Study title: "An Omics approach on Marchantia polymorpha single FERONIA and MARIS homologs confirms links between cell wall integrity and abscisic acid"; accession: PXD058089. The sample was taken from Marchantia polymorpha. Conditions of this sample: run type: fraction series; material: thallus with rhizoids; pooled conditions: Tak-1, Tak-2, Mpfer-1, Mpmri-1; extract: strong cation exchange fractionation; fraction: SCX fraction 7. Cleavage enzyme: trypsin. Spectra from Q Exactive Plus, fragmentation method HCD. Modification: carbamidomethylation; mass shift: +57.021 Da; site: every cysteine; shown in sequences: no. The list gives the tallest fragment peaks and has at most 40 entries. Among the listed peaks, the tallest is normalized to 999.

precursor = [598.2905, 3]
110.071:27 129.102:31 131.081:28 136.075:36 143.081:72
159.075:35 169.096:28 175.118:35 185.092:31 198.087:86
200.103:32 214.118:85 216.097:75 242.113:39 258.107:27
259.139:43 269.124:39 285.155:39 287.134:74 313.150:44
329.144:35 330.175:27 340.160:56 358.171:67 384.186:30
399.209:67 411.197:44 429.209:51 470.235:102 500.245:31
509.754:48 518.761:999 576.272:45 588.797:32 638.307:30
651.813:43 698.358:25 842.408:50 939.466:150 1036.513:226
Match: ASGAAAAAADPPGSALDHSR
Posterior probability: 0.99
Other candidates: -
Modified residues: none; Mass error: -0.2 ppm; Explained intensity: 92%; Bonds covered: 13 of 19; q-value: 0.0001; Protein match: non-specific serine/threonine protein kinase (AXG93_3444s1000, A0A176VZE2); Protein positions: 220-239; Neutral mass: 1791.850 Da; Stretches of unproven order: A1-S2, G13-S14, A15-D17, H18-S19
Fragment annotation:
m/z 110.071: immonium H
m/z 131.081: a2
m/z 143.081: int. AA
m/z 159.075: b2
m/z 175.118: y1
m/z 198.087: b3-18
m/z 200.103: int. GAA
m/z 214.118: int. AAA
m/z 216.097: b3
m/z 242.113: int. PGS
m/z 258.107: int. AAD
m/z 259.139: a4
m/z 269.124: b4-18
m/z 285.155: int. AAAA
m/z 287.134: b4
m/z 313.150: int. PGSA
m/z 329.144: int. AAAD
m/z 330.175: a5
m/z 340.160: b5-18
m/z 358.171: b5
m/z 399.209: y3
m/z 411.197: b6-18
m/z 429.209: b6
m/z 470.235: y9^2
m/z 500.245: b7
m/z 509.754: y10-18^2
m/z 518.761: y10^2
m/z 576.272: y11^2
m/z 638.307: y13-18^2
m/z 698.358: y6
m/z 842.408: y8
m/z 939.466: y9
m/z 1036.513: y10